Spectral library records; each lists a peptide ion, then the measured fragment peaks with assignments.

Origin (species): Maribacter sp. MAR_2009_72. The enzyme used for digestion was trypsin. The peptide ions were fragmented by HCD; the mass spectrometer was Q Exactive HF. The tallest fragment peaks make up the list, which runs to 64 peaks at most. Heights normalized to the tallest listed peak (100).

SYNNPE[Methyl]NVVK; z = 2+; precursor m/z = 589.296
84.081 17 imm. K-17
86.097 53
87.056 22 imm. N
110.071 5
129.102 36 y1-18
130.086 15 y1-17
136.075 29 imm. Y
147.112 47 y1
147.331 4
157.061 3
175.119 7
178.086 4
184.071 9
199.071 8
199.180 11
201.098 7
202.082 7
212.066 6
217.081 9
223.107 100 a2
227.175 3
229.092 9
242.186 10
246.181 10 y2
251.102 18 b2
260.197 47
266.149 3
275.207 3
278.113 8
294.144 7
312.155 59
315.168 4
330.165 82
345.249 4 y3
350.205 5 y6^2+
355.160 11 internal-NPE[Methyl]
365.142 5 b3
373.280 14
390.200 8
397.242 8
415.256 17
425.240 5
426.235 6
434.164 5
443.250 16
447.220 4
454.229 12 internal-PE[Methyl]NV
459.294 8 y4
460.312 15
462.161 3 b4-17
475.733 4
548.317 5
553.299 5 internal-PE[Methyl]NVV
571.345 66
602.350 5 y5
665.284 3
677.412 3
682.332 4
699.402 57 y6
776.479 3
813.443 12 y7
910.461 5 y8-17
927.486 19 y8
950.463 7
Posterior probability: 90%

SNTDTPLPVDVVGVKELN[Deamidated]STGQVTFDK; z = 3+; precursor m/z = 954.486
202.082 48 b2
217.081 16 internal-TD
285.118 10 b3-18
303.131 14 b3
312.155 11 internal-PVD
318.129 14 internal-TDT
341.144 9
400.147 7 b4-18
409.207 9 y3
411.223 11 internal-PVDV
418.156 12 b4
418.265 13
484.168 9
501.190 19 b5-18
502.178 13 b5-17
510.253 17 y4
519.202 25 b5
533.293 7
809.417 8
818.410 17
867.941 11
881.469 9
891.455 12
895.452 9 y8
936.458 11
944.960 19
969.492 7
982.486 41 y9
1018.527 13 y19^2+
1058.053 8 y20-18^2+
1067.058 100 y20^2+
1097.515 38 y10
1105.564 14
1106.577 17
1123.598 7 y21^2+
1134.536 13
1151.619 8
1171.630 12
1172.136 95 y22^2+
1173.111 53
1189.542 9
1210.612 18 y11
1222.658 17 y23^2+
1232.594 8
1233.596 15
1246.725 9
1271.152 7 y24-18^2+
1280.148 7 y24^2+
1280.675 15
1330.675 7 y25^2+
1334.683 8
1339.646 18 y12
1340.623 9
1347.692 7
1361.746 9
1380.664 9
1448.722 15
1449.708 19 y13-18
1467.745 19 y13
1468.720 10
1489.669 12
1502.724 9
1623.832 24 y15
1722.870 7 y16
Posterior probability: 99%

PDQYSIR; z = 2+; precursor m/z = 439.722
70.061 7
70.066 100 imm. P
72.081 11
74.061 7
84.045 8 imm. Q-17
84.081 8
86.097 38 imm. L/I
92.501 5
101.071 5 imm. Q
110.072 6
120.081 19
129.102 8
131.881 5
132.898 5
136.076 10 imm. Y
175.119 14 y1
185.092 12 a2
213.087 19 b2
304.087 10
341.143 6 b3
375.233 12 y3
538.298 11 y4
666.357 18 y5
781.375 9 y6
Posterior probability: 90%
Could also be: PDQYSLR (confidence 5%)

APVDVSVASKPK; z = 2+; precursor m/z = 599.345
84.081 17 imm. K-17
86.096 16
103.388 5
129.102 40 y1-18
130.086 7 y1-17
141.102 66 a2
147.112 14 y1
169.097 92 b2
169.133 34 internal-PV-28
173.092 6
185.166 5
187.107 6 internal-VS
197.128 20 internal-PV
201.123 14
213.372 4
215.104 6 internal-VD
216.133 20 internal-SK
226.155 13 y2-18
234.145 12
240.170 5 a3
244.165 65 y2
250.154 4 b3-18
258.146 4 internal-SVA
268.165 23 b3
287.172 11 internal-ASK
312.155 45 internal-PVD
345.176 9 internal-SVAS
365.180 5 b4-18
372.260 9 y3
383.188 58 b4
401.205 5 internal-VDVS
411.225 23 internal-PVDV
454.268 23 a5
459.293 15 y4
465.763 8 y9^2+
472.244 5
473.273 5
482.260 29 b5
485.770 12
498.255 4 internal-PVDVS
515.305 9
530.328 39 y5
542.309 13
551.284 8 b6-18
554.819 6 y11-18^2+
559.270 4
563.826 98 y11^2+
569.292 5 b6
590.336 10 precursor-18^2+
590.840 12 precursor-18^2+ 13C
629.394 24 y6
650.350 5 b7-18
668.360 6 b7
716.428 100 y7
815.495 41 y8
852.426 5
912.507 4 y9-18
930.523 92 y9
937.505 10 b10-17
965.503 8
970.527 7
1029.591 47 y10
1052.537 5
1126.643 4 y11
Posterior probability: 99%